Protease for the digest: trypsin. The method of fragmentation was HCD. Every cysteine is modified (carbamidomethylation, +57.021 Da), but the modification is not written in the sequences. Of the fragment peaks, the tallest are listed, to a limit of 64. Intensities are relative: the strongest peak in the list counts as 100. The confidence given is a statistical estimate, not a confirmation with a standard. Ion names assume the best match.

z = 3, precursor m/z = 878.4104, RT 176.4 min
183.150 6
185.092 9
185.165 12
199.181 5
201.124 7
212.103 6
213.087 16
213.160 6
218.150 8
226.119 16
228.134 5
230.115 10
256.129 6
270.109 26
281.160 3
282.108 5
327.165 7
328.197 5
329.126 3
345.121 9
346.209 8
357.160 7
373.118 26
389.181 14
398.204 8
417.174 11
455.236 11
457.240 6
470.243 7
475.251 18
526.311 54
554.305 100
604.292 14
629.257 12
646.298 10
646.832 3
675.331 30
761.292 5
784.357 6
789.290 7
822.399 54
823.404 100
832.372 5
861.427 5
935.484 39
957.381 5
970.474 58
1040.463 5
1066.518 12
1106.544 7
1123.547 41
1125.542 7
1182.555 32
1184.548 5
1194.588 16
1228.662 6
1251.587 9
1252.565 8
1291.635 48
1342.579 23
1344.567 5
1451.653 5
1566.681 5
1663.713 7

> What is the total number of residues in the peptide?
The peptide has 24 residues.

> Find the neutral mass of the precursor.
That works out to 2632.209 Da: (m/z − 1.00728) × 3.

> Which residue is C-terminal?
Lysine, symbol K.

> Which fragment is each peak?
[(218.150, "y2 +AK"), (346.209, "y3 +Q"), (475.251, "y4 +E"), (604.292, "y5 +E"), (675.331, "y6 +A"), (822.399, "y7 +F"), (935.484, "y8 +L"), (1066.518, "y9 +M"), (1123.547, "y10 +G"), (1194.588, "y11 +A"), (1291.635, "y12 +P"), (1451.653, "y13 +C"), (1566.681, "y14 +D"), (832.372, "y15++ +P"), (1040.463, "y19++"), (455.236, "b4"), (554.305, "b5 +V"), (823.404, "b8 +PGD"), (970.474, "b9 +F"), (1182.555, "b11 +PD"), (1342.579, "b12 +C"), (784.357, "b15++ +PAG"), (201.124, "y2-NH3"), (328.197, "y3-H2O"), (457.240, "y4-H2O"), (526.311, "a5"), (185.092, "int(SP)"), (212.103, "int(PN)"), (213.087, "int(PD)"), (226.119, "int(PAG)"), (270.109, "int(PGD)"), (329.126, "int(CPA)"), (357.160, "int(PAGM)"), (373.118, "int(PDC)"), (398.204, "int(SPNV)"), (417.174, "int(PGDF)"), (470.243, "int(PAGML)"), (629.257, "int(PGDFPD)")]

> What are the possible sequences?
RSPNVPGDFPDCPAGMLFAEEQAK, very high

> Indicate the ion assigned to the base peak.
m/z 823.404, ion b8, the first 8 residues (RSPNVPGD), charge 1+.

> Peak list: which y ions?
y2, y3, y4, y5, y6, y7, y8, y9, y10, y11, y12, y13, y14, y15 and y19.

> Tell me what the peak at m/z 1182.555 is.
That's b11 at m/z 1182.555, in other words the first 11 residues (RSPNVPGDFPD), charge 1+.

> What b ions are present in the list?
b4, b5, b8, b9, b11, b12 and b15.